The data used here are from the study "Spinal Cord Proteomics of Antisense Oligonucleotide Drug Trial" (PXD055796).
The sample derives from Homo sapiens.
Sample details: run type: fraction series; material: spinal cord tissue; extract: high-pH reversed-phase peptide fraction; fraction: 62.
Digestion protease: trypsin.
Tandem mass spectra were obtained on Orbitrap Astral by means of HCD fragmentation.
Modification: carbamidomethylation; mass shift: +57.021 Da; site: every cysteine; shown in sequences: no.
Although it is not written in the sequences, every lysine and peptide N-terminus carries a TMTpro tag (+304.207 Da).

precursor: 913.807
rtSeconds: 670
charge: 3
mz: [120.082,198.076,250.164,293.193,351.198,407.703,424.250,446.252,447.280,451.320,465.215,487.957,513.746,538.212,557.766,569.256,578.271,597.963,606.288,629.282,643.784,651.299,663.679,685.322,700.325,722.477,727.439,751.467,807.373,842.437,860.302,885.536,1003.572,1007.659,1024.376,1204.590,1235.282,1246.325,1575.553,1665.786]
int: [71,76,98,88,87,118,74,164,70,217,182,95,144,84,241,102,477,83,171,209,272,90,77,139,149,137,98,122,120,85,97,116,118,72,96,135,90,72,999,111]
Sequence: EHENDPEMLVDLQYSLAK (high)
PTMs: only the fixed ones
Calculated monoisotopic mass: 2738.4082 Da
Bond coverage: 10 of 17
Organism: Homo sapiens
Neutral mass: 2738.399 Da
Interpreted peaks: 407.70 [b4++], 451.32 [y1], 465.22 [b5++], 513.75 [b6++], 569.26 [b7-H2O++], 578.27 [b7++], 643.78 [b8++], 685.32 [internal-PEMLVD], 700.33 [b9++], 722.48 [y4], 727.44 [y10++], 807.37 [b11++], 885.54 [y5]